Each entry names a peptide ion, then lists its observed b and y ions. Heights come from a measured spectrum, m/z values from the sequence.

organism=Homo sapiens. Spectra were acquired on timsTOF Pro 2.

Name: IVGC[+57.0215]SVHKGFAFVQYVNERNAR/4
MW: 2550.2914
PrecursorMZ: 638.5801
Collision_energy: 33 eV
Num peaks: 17
511.262 45 y8++
543.282 19 b10++
575.292 30 y9++
616.312 22 b6
624.826 23 y10++
698.360 46 y11++
733.879 8 y12++
759.386 21 y6
807.413 8 y13++
835.924 72 y14++
858.454 8 y7
899.971 100 y15++
968.500 39 y16++
1018.035 9 y17++
1061.551 31 y18++
1149.576 20 y9
1153.579 34 b20++

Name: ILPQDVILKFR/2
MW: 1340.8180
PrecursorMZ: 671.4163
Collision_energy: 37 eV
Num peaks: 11
322.187 33 y2
450.282 48 y3
563.366 11 y4
567.314 14 b5
666.382 30 b6
676.450 28 y5
775.519 100 y6
890.546 81 y7
892.550 68 b8
1018.604 38 y8
1115.657 28 y9

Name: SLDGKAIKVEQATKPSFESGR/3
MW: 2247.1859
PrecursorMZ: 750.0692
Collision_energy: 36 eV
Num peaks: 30
316.150 61 b3
319.172 15 y3
390.188 75 y7++
448.215 17 y4
454.235 42 y8++
501.267 81 b5
540.278 90 y10++
572.304 67 b6
620.848 58 b12++
668.828 78 y12++
671.372 69 b13++
682.315 75 y6
685.388 58 b7
718.362 65 y13++
735.420 31 b14++
779.368 93 y7
782.410 14 y14++
813.483 15 b8
838.952 15 y15++
874.471 17 y16++
907.463 100 y8
912.551 40 b9
965.518 50 b18++
967.029 14 y18++
1008.511 64 y9
1024.542 65 y19++
1041.594 29 b10
1079.548 57 y10
1169.652 15 b11
1341.737 29 b13

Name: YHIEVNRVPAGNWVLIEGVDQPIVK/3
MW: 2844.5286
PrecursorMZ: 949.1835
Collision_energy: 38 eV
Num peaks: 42
301.130 53 b2
414.214 29 b3
456.318 47 y4
456.738 88 b7++
506.272 37 b8++
543.256 23 b4
549.314 62 y10++
554.799 43 b9++
584.377 11 y5
590.317 40 b10++
618.828 47 b11++
642.325 10 b5
655.390 30 y12++
675.849 100 b12++
699.404 24 y6
756.367 37 b6
768.889 55 b13++
798.472 22 y7
818.423 69 b14++
855.493 56 y8
869.480 30 y16++
874.965 97 b15++
918.007 28 y17++
931.507 51 b16++
984.536 10 y9
996.029 37 b17++
1011.537 48 b8
1024.539 10 b18++
1045.591 10 y19++
1074.073 29 b19++
1097.620 20 y10
1102.613 10 y20++
1131.587 56 b20++
1179.627 11 b10
1195.616 12 b21++
1210.704 54 y11
1216.668 26 y22++
1273.210 29 y23++
1300.685 36 b23++
1309.773 32 y12
1350.219 24 b24++
1350.691 21 b12

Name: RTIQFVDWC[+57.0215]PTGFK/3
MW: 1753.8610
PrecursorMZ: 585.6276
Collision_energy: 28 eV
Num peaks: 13
371.240 37 b3
452.250 25 y4
499.299 92 b4
549.303 90 y5
646.367 100 b5
709.334 42 y6
745.436 17 b6
860.462 41 b7
895.413 58 y7
1010.440 75 y8
1046.542 97 b8
1109.508 61 y9
1256.577 59 y10

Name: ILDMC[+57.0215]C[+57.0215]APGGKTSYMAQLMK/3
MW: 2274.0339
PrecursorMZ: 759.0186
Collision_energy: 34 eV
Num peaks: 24
227.175 34 b2
278.153 6 y2
342.202 90 b3
391.237 32 y3
473.243 5 b4
519.296 6 y4
536.762 54 y9++
590.333 13 y5
602.270 26 b11++
629.320 24 y11++
657.831 6 y12++
706.357 27 y13++
721.374 12 y6
741.876 20 y14++
821.891 17 y15++
901.906 13 y16++
967.427 24 y17++
971.469 12 y8
999.451 38 b18++
1024.940 100 y18++
1072.517 22 y9
1081.482 25 y19++
1411.707 21 y13
1482.744 12 y14

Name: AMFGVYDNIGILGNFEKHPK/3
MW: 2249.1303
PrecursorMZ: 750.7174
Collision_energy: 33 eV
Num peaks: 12
350.153 38 b3
407.175 25 b4
506.243 88 b5
620.346 92 y11++
791.423 40 y14++
872.954 46 y15++
922.489 50 y16++
950.999 58 y17++
1011.460 54 b9
1024.534 88 y18++
1090.054 100 y19++
1239.684 94 y11

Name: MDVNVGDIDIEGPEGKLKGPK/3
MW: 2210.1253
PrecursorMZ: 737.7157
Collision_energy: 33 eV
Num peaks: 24
247.075 50 b2
301.187 33 y3
346.143 75 b3
429.282 76 y4
460.186 54 b4
477.293 53 y9++
505.803 39 y10++
542.366 48 y5
559.254 59 b5
570.325 58 y11++
626.867 45 y12++
684.380 64 y13++
727.482 28 y7
731.303 55 b7
740.922 43 y14++
798.436 10 y15++
826.946 93 y16++
876.481 100 y17++
933.502 55 y18++
983.036 30 y19++
1010.599 12 y10
1040.550 46 y20++
1139.642 26 y11
1480.837 62 y14

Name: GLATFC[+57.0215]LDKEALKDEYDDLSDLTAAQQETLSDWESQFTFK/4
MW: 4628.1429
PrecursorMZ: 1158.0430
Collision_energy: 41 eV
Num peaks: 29
294.181 23 y2
343.198 26 b4
395.229 81 y3
542.297 100 y4
670.356 10 y5
757.388 61 y6
781.898 65 b14++
873.404 36 y14++
886.430 28 y7
985.464 23 b17++
1006.503 10 b9
1042.978 37 b18++
1058.995 30 y18++
1072.510 56 y8
1099.520 29 b19++
1143.036 46 b20++
1187.537 10 y9
1200.549 42 b21++
1206.582 42 b11
1216.566 22 y21++
1257.091 62 b22++
1274.569 27 y10
1307.615 28 b23++
1343.134 24 b24++
1378.652 25 b25++
1387.653 11 y11
1442.682 20 b26++
1571.232 21 b28++
1678.298 25 b30++

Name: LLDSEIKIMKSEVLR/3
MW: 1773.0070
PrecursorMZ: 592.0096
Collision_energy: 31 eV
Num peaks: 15
342.202 86 b3
387.271 15 y3
429.234 66 b4
431.744 100 y7++
516.314 58 y4
552.334 72 y9++
603.346 30 y5
608.876 73 y10++
716.913 61 y12++
731.441 14 y6
774.427 13 y13++
862.482 56 y7
975.566 14 y8
1103.661 34 y9
1216.745 73 y10

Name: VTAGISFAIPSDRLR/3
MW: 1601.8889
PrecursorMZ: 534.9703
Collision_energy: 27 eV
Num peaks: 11
329.182 14 b4
428.754 33 y7++
464.272 30 y8++
529.298 34 b6
537.806 51 y9++
581.322 25 y10++
637.864 100 y11++
666.375 68 y12++
701.894 87 y13++
743.416 52 y6
752.418 18 y14++

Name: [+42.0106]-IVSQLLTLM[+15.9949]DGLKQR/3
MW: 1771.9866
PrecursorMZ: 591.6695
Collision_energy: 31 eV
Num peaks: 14
216.140 32 y3++
303.178 8 y2
342.202 40 b3
431.272 19 y3
470.261 25 b4
539.290 42 y9++
583.345 29 b5
595.832 100 y10++
652.374 48 y11++
716.403 10 y6
1077.572 45 y9
1172.623 39 b10
1190.656 20 y10
1303.740 36 y11